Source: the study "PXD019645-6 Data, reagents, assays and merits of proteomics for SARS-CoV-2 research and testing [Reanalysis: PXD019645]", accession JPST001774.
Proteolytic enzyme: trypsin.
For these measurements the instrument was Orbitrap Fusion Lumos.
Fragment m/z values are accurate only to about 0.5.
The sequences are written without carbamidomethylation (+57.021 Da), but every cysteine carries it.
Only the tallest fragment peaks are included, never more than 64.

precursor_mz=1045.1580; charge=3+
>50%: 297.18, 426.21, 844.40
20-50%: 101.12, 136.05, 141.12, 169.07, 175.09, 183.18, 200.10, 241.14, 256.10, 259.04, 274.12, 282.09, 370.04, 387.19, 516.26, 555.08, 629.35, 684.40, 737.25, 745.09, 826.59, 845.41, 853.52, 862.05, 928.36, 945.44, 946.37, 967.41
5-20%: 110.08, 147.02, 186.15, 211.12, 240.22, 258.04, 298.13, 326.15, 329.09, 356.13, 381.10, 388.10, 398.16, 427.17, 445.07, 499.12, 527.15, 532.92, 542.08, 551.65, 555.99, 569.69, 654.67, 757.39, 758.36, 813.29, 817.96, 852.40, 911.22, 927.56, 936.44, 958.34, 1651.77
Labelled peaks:
110.08,imm H
136.05,imm Y
147.02,a2
175.09,y1
186.15,b4^2+
256.10,y2-18 or b3-18
274.12,y2 or b3
387.19,y3
516.26,y4
629.35,y5
745.09,y12^2+
757.39,y6
826.59,y13^2+
844.40,y7
845.41,y7 13C
862.05,y14^2+
927.56,y8-18
928.36,y8-17
945.44,y8
967.41,y16^2+
1651.77,y13
Call: SSVPAQEEEEDPLAYYENHTSQIEIVR
Probability correct: 98%
Mods: none | Formula: C135H205N35O51 | Matched intensity: 37% | Cleavages seen: 12 of 26 | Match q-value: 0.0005 | Measured neutral mass: 3132.452 Da | Order not shown by the fragments: S1-P4, A5-D11, P12-L13, Y16-H19, I25-V26